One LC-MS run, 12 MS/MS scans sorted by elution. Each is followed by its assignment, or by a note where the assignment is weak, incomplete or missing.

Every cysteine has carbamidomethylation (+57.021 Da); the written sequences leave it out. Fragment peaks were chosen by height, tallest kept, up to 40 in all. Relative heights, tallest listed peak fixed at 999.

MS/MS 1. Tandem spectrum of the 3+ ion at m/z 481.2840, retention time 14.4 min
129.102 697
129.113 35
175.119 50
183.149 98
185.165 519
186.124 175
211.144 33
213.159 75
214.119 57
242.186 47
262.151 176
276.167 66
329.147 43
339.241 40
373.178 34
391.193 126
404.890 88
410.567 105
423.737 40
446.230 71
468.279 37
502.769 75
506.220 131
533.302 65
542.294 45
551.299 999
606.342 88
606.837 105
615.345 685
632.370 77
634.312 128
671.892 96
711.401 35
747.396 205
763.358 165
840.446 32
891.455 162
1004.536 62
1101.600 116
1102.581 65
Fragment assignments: 551.299 = y_9²⁺ | 615.345 = y_10²⁺ | 185.165 = a_2 | 262.151 = y_2 | 763.358 = y_6 | 891.455 = y_7 | 506.220 = y_4 | 634.312 = y_5 | 391.193 = y_3 | 410.567 = y_10³⁺ | 606.837 = y_10-NH3²⁺ | 671.892 = y_11²⁺ | 606.342 = y_10-H2O²⁺ | 213.159 = b_2 | 502.769 = y_8²⁺ | 446.230 = y_7²⁺ | 1004.536 = y_8 | 175.119 = y_1 | 242.186 = int IK | 542.294 = y_9-H2O²⁺ | 339.241 = int IKP | 468.279 = int PLKE | 129.113 = immonium R | 711.401 = int PLKEKD | 373.178 = y_3-H2O | 211.144 = b_4-NH3²⁺
Peptide: VIKPLKEKDESR (confidence 99%)
Elemental formula: C63H112N18O20; Intensity explained: 69%; Cleavages seen: 11 of 11; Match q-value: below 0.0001; Protein: Spore copper-dependent laccase (Outer coat) (BATR1942_00660, A0ABN3Z8T9); Species: Bacillus atrophaeus

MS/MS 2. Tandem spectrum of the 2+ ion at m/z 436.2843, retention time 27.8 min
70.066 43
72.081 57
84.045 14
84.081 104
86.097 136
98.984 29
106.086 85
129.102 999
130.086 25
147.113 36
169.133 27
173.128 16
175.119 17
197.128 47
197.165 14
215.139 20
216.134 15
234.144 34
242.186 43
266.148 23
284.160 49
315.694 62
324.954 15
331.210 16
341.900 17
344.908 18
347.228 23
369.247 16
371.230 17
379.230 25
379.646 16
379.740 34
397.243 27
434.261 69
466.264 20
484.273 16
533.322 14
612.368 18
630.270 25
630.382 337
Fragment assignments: 129.102 = y_1-H2O | 630.382 = y_6 | 86.097 = immonium L/I | 84.081 = immonium K-NH3 | 434.261 = y_4 | 315.694 = y_6²⁺ | 72.081 = immonium V | 284.160 = int PVS | 242.186 = b_2 | 70.066 = immonium P | 147.113 = y_1 | 234.144 = y_2 | 379.740 = y_7²⁺ | 397.243 = int PVSL | 130.086 = y_1-NH3 | 266.148 = int PVS-H2O | 347.228 = y_3 | 612.368 = y_6-H2O | 371.230 = y_7-NH3²⁺ | 484.273 = int PVSLS | 216.134 = y_2-H2O | 533.322 = y_5
Peptide: IKPVSLSK (confidence 99%)
Elemental formula: C40H74N10O11; Intensity explained: 83%; Cleavages seen: 7 of 7; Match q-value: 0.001; Protein: beta-N-acetylhexosaminidase (BATR1942_19470, A0ABM5M3L6); Species: Bacillus atrophaeus

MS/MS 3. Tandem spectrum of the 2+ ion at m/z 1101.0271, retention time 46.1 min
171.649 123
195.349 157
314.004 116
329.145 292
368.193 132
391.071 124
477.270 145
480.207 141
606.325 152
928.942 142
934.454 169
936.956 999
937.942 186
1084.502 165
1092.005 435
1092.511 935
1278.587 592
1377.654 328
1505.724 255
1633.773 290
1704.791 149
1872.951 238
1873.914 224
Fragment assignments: 936.956 = y_17²⁺ | 1092.511 = precursor-NH3²⁺ | 1278.587 = y_11 | 1092.005 = precursor-H2O²⁺ | 1377.654 = y_12 | 329.145 = b_3 | 1633.773 = y_14 | 1505.724 = y_13 | 934.454 = y_8 | 606.325 = y_5 | 1704.791 = y_15 | 477.270 = y_4 | 480.207 = b_5-NH3 | 368.193 = int PAAQ
Peptide: QAEPAAQQVSQEAQEESKSR (confidence 90%)
Elemental formula: C88H145N29O37; Intensity explained: 77%; Cleavages seen: 9 of 19; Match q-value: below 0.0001; Protein: Dihydrolipoyllysine-residue succinyltransferase component of 2-oxoglutarate dehydrogenase complex (BATR1942_08350, A0ABM5LXY8); Species: Bacillus atrophaeus

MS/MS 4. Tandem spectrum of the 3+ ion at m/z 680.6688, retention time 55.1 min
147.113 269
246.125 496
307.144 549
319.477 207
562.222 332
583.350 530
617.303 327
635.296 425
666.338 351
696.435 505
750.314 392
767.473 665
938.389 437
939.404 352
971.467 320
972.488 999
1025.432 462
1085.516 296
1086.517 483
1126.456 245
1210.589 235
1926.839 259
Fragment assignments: 767.473 = b_7 | 583.350 = b_5 | 696.435 = b_6 | 1025.432 = y_9 | 938.389 = y_8 | 635.296 = y_5 | 750.314 = y_6 | 1126.456 = y_10
Peptide: VRDVILAM[Oxidation]TSSTDSQMNR (confidence 90%)
Elemental formula: C81H142N26O31S2; Intensity explained: 40%; Cleavages seen: 8 of 17; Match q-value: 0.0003; Protein: Purine nucleoside phosphorylase DeoD-type (deoD, A0ABM5LY25); Species: Bacillus atrophaeus

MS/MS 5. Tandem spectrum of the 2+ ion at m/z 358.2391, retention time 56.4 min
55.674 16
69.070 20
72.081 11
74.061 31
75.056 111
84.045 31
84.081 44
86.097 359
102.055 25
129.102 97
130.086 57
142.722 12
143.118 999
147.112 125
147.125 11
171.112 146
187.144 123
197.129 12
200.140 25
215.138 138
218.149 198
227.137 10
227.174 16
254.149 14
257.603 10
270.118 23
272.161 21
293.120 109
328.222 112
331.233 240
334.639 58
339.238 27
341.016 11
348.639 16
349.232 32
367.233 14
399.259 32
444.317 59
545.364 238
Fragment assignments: 143.118 = a_2 | 86.097 = immonium L/I | 331.233 = y_3 | 545.364 = y_5 | 218.149 = y_2 | 171.112 = b_2 | 215.138 = int IT | 147.112 = y_1 | 187.144 = int IT-CO | 328.222 = int ITI | 129.102 = y_1-H2O | 444.317 = y_4 | 130.086 = y_1-NH3 | 84.081 = immonium K-NH3 | 349.232 = precursor-H2O²⁺ | 399.259 = int TILA | 74.061 = immonium T | 200.140 = y_2-H2O | 272.161 = b_3 | 227.174 = int IL | 254.149 = b_3-H2O | 367.233 = b_4-H2O | 197.129 = int IT-H2O
Peptide: GITILAK (confidence 99%)
Elemental formula: C33H62N8O9; Intensity explained: 86%; Cleavages seen: 5 of 6; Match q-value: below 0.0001; Protein: Large ribosomal subunit assembly factor BipA (bipA, A0ABM5LW21); Species: Bacillus atrophaeus

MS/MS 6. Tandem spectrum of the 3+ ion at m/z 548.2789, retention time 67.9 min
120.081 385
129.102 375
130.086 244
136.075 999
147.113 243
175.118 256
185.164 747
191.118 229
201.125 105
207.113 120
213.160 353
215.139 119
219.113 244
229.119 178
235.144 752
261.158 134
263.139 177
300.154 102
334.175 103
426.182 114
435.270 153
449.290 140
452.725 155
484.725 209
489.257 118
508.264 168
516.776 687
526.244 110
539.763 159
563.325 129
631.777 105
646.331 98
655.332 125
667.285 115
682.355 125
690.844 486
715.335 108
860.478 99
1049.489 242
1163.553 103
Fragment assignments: 136.075 = immonium Y | 235.144 = a_2 | 690.844 = y_11²⁺ | 120.081 = immonium F | 129.102 = y_1-H2O | 219.113 = int AF | 130.086 = y_1-NH3 | 147.113 = y_1 | 1049.489 = y_8 | 191.118 = int AF-CO | 229.119 = int LD | 263.139 = b_2 | 261.158 = int FL | 655.332 = y_10²⁺ | 201.125 = int LD-CO | 334.175 = b_3 | 646.331 = y_10-H2O²⁺
Peptide: YVAFLDSDDRWKK (confidence 90%)
Elemental formula: C76H111N19O22; Intensity explained: 53%; Cleavages seen: 4 of 12; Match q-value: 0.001; Protein: Glycosyltransferase (BATR1942_15670, A0ABM5M1Z1); Species: Bacillus atrophaeus

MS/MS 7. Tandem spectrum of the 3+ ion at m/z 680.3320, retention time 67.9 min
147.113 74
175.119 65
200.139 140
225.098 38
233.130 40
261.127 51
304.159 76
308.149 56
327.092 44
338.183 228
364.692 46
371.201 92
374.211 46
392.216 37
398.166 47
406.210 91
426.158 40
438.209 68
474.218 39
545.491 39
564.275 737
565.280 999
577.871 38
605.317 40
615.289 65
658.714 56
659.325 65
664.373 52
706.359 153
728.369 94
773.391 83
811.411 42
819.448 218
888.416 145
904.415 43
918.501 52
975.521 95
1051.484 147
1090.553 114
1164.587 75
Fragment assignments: 338.183 = int ISH | 1051.484 = y_9 | 888.416 = y_8 | 728.369 = b_7 | 371.201 = y_3 | 773.391 = y_7 | 1164.587 = y_10 | 147.113 = y_1 | 438.209 = b_8²⁺ | 615.289 = b_6 | 308.149 = b_6²⁺ | 664.373 = b_7-CH4SO | 374.211 = int IM[Oxidation]L | 364.692 = b_7²⁺ | 811.411 = b_8-CH4SO
Peptide: M[Oxidation]GKGPQIM[Oxidation]LYDASMISHK (confidence 90%)
Elemental formula: C87H143N23O27S3; Intensity explained: 28%; Cleavages seen: 8 of 17; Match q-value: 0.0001; Protein: YsdC (BATR1942_12190, A0ABN3ZCD1); Species: Bacillus atrophaeus

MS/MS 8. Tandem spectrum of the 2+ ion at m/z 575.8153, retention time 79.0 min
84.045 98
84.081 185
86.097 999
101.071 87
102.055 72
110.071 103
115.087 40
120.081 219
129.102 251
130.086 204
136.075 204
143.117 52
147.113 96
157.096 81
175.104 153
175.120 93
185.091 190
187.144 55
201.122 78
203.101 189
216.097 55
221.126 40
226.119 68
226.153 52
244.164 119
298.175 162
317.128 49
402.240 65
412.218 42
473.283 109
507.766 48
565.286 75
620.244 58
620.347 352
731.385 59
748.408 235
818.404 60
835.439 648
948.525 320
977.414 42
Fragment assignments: 86.097 = immonium L/I | 835.439 = y_7 | 620.347 = y_5 | 948.525 = y_8 | 748.408 = y_6 | 120.081 = immonium F | 185.091 = b_2-H2O | 203.101 = b_2 | 298.175 = b_3-H2O | 473.283 = y_4 | 84.045 = immonium Q-NH3 | 175.120 = y_1 | 101.071 = immonium Q | 201.122 = int LS | 402.240 = y_3 | 818.404 = y_7-NH3 | 731.385 = b_7-H2O | 216.097 = int SQ
Peptide: TTLSQFANIR (confidence 99%)
Elemental formula: C50H83N15O16; Intensity explained: 66%; Cleavages seen: 7 of 9; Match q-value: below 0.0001; Protein: DNA gyrase subunit A (gyrA, A0ABM5M3A3); Species: Bacillus atrophaeus

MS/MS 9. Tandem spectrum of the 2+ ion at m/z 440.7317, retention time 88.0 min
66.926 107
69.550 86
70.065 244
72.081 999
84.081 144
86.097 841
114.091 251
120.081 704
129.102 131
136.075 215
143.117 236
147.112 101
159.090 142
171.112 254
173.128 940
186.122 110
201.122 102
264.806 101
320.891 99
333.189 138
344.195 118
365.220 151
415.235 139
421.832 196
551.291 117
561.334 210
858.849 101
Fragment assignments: 173.128 = a_2 | 86.097 = immonium L/I | 120.081 = immonium F | 84.081 = immonium K-NH3 | 159.090 = immonium W | 333.189 = y_2 | 129.102 = y_1-H2O | 551.291 = y_4 | 201.122 = b_2 | 147.112 = y_1
Peptide: SLEAFWK (confidence 95%)
Elemental formula: C43H61N9O11; Intensity explained: 48%; Cleavages seen: 4 of 6; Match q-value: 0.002; Protein: 5-methyltetrahydropteroyltriglutamate--homocysteine methyltransferase (metE, A0ABM5LVX2); Species: Bacillus atrophaeus

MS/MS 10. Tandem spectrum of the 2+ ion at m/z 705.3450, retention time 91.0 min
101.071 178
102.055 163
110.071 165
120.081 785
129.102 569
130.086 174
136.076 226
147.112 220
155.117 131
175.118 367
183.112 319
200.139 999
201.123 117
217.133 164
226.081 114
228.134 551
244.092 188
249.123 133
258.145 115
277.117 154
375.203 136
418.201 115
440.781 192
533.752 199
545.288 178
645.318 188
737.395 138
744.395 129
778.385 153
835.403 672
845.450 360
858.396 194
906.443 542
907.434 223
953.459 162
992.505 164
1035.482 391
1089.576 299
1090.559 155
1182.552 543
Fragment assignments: 200.139 = a_2 | 120.081 = immonium F | 835.403 = y_8 | 228.134 = b_2 | 1182.552 = y_11 | 906.443 = y_9 | 1035.482 = y_10 | 175.118 = y_1 | 244.092 = int QD | 101.071 = immonium Q | 102.055 = immonium E | 277.117 = int FE | 778.385 = y_7 | 375.203 = b_3 | 249.123 = int FE-CO | 418.201 = y_3
Peptide: NIFEAGGGFVQDR (confidence 99%)
Elemental formula: C62H92N18O20; Intensity explained: 55%; Cleavages seen: 7 of 12; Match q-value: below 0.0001; Protein: Deoxyadenosine/deoxycytidine kinase (BATR1942_18680, A0ABM5M3I4); Species: Bacillus atrophaeus

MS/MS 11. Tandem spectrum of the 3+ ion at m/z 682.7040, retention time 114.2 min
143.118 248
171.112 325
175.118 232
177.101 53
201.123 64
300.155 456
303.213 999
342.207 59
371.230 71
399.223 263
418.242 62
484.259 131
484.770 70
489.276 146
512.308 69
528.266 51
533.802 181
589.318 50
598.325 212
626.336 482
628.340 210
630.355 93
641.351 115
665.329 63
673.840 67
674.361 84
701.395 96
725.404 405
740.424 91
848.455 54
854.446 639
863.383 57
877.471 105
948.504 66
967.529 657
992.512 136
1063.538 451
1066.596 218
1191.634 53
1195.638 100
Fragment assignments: 175.118 = y_1 | 992.512 = y_10 | 701.395 = y_7 | 630.355 = y_6 | 848.455 = y_8
Peptide: NSTVAVLGVGGVGSFAAEALAR (confidence 60%) / another sequence or form (confidence 40%)

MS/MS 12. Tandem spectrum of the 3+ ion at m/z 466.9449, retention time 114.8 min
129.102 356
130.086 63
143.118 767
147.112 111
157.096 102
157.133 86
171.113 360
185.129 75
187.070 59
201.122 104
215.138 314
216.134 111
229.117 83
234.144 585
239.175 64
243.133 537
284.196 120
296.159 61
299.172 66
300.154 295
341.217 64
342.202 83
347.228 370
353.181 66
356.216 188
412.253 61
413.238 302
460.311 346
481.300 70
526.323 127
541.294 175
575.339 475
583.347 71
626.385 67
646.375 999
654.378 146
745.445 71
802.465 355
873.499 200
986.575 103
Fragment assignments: 646.375 = y_6 | 143.118 = a_2 | 234.144 = y_2 | 243.133 = int LE | 575.339 = y_5 | 347.228 = y_3 | 171.113 = b_2 | 129.102 = y_1-H2O | 802.465 = y_8 | 460.311 = y_4 | 215.138 = int LE-CO | 413.238 = b_4 | 300.154 = int ADI | 873.499 = y_9 | 356.216 = int LEL | 654.378 = b_7 | 526.323 = b_5 | 284.196 = b_3 | 147.112 = y_1 | 216.134 = y_2-H2O | 201.122 = int LS | 157.096 = int GV | 157.133 = int LA-CO | 229.117 = int DI | 342.202 = int VLE | 185.129 = int LA | 745.445 = y_7 | 626.385 = a_7 | 299.172 = int AGVA | 341.217 = int LAGV | 130.086 = y_1-NH3 | 187.070 = int AD
Peptide: AVLELAGVADILSK (confidence 99%)
Elemental formula: C63H111N15O20; Intensity explained: 92%; Cleavages seen: 12 of 13; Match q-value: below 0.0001; Protein: Small ribosomal subunit protein uS5 (rpsE, A0ABM5M3T8); Species: Bacillus atrophaeus

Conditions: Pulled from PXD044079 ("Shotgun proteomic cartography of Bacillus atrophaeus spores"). The sample derives from Bacillus atrophaeus ATCC 9372. Experimental condition: strain: ATCC 9372; material: spores; extract: SDS-PAGE single band, trypsin digest. Protease: trypsin. Which instrument? Q Exactive HF.